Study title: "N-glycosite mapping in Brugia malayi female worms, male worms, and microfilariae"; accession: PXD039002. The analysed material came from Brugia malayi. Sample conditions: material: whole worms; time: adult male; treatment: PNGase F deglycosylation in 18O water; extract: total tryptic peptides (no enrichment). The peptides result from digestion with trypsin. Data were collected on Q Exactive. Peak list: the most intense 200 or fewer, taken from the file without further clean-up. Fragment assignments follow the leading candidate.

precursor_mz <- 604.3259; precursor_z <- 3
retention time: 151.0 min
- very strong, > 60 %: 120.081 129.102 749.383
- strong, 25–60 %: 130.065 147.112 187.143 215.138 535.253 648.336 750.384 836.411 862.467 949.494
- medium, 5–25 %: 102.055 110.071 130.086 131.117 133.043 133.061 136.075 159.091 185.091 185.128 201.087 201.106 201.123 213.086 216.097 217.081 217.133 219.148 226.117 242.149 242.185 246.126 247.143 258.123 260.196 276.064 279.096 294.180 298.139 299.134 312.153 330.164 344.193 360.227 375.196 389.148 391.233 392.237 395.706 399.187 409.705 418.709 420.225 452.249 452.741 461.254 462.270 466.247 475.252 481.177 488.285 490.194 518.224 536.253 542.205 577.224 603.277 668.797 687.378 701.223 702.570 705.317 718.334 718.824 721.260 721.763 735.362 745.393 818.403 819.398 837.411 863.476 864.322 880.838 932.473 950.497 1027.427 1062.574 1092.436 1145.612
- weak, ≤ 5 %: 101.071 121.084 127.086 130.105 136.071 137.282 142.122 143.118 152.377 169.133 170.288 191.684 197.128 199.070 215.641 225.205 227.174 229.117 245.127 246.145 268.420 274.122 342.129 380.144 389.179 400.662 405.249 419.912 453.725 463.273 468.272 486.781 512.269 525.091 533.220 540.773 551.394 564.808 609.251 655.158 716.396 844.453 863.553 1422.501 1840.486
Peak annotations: y1 +K (147.11), y2 +I (260.20), y3 +C[+57.0215] (420.23), y4 +D (535.25), y5 +I (648.34), y6 +T (749.38), y6++ (375.20), y7 +I (862.47), b2 +IK (242.19), b3 +Y (405.25), b6 +DTN (735.36), b7 +T (836.41), b7++ (418.71), b8 +L (949.49), b8++ (475.25), b9 +I (1062.57), y1-H2O (129.10), y1-NH3 (130.09), y4-NH3 (518.22), y7-H2O (844.45), b6-NH3 (718.33), b7-H2O (818.40), b7-H2O++ (409.71), b8-NH3 (932.47), b8-H2O++ (466.25), b10-H2O (1145.61), internal-TID-H2O (312.15), internal-TID (330.16), internal-YDT (380.14), internal-IDC[+57.0215] (389.15), internal-TIDC[+57.0215] (490.19), immonium C(cam) (133.04), immonium Y (136.08), y1-H2O iso1 (130.11), y4 iso1 (536.25), y6 iso1 (750.38), b7 iso1 (837.41), y7 iso1 (863.48), b8 iso1 (950.50)
Shortlist:
#1 IKYDTNTLITIDC[+57.0215]IK: 99%
Modifications: carbamidomethylation on C13
Elemental formula: C80H135N19O26S
Monoisotopic mass: 1809.9546 Da
Precursor error: +0.7 ppm
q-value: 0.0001
Protein's organism: Brugia malayi
Precursor neutral mass: 1809.956 Da
Order not shown by the fragments: I1-K2, D4-N6